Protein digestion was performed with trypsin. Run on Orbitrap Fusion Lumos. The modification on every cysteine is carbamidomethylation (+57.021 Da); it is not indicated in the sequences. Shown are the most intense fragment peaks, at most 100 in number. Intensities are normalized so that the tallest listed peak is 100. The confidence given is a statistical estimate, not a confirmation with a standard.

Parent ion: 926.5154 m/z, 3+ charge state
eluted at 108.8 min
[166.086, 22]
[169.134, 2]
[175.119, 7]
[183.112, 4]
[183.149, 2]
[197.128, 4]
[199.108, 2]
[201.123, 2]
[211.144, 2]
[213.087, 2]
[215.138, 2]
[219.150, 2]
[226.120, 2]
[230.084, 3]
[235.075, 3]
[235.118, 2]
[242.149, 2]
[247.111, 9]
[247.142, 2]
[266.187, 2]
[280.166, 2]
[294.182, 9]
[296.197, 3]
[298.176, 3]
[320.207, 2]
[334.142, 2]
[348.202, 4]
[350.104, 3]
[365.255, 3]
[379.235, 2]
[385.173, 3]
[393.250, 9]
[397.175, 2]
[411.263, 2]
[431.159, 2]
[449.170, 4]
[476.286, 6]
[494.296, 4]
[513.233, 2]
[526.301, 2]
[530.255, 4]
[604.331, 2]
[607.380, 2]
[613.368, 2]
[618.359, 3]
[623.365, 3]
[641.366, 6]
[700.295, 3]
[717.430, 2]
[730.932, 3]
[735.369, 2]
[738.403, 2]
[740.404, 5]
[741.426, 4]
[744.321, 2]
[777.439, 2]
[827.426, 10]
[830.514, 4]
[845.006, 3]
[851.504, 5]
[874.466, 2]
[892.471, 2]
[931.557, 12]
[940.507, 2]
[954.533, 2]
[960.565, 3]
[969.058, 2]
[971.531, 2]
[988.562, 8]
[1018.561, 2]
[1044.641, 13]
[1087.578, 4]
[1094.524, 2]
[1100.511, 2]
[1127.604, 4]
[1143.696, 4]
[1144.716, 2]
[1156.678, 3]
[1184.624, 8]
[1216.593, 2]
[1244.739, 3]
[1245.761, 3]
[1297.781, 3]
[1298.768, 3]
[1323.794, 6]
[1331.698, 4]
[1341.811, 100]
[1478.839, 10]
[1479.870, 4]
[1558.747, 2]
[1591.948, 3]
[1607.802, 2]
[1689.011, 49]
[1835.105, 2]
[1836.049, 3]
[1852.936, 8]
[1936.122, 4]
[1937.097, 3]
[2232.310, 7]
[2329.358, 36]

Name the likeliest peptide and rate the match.
VM[Oxidation]SDPPVVTFPLHPTVITIVTTLQR
How sure: 99%

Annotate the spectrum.
169.134 (internal-PV-CO); 175.119 (y1); 183.112 (b2-CH4SO); 183.149 (internal-PL-CO); 197.128 (internal-PV); 199.108 (internal-PT); 201.123 (internal-VT); 211.144 (internal-PL); 213.087 (internal-DP); 215.138 (internal-IT); 235.075 (internal-M[Oxidation]S); 235.118 (internal-HP); 242.149 (internal-LQ); 247.111 (b2); 280.166 (internal-PTV-H2O); 294.182 (internal-PPV); 296.197 (internal-PVV); 298.176 (internal-PTV); 334.142 (b3); 348.202 (internal-PLH); 350.104 (internal-M[Oxidation]SD); 385.173 (b4-CH4SO); 393.250 (internal-PPVV); 411.263 (internal-PTVI); 431.159 (b4-H2O); 449.170 (b4); 494.296 (internal-PPVVT); 618.359 (y5); 641.366 (internal-PPVVTF); 717.430 (y6); 730.932 (y13-H2O²⁺); 830.514 (y7); 845.006 (y15²⁺); 931.557 (y8); 969.058 (y17²⁺); 1044.641 (y9); 1143.696 (y10); 1156.678 (y21-NH3²⁺); 1244.739 (y11); 1323.794 (y12-H2O); 1341.811 (y12); 1591.948 (y14); 1689.011 (y15); 1836.049 (y16); 1937.097 (y17); 2232.310 (y20); 2329.358 (y21)
Further peaks fit a co-eluting peptide: FVEFFGPGVAELSIADR (2+), giving 247.142 (b2); 874.466 (y8); 1127.604 (y11); 1184.624 (y12); 1331.698 (y13); 1607.802 (y15)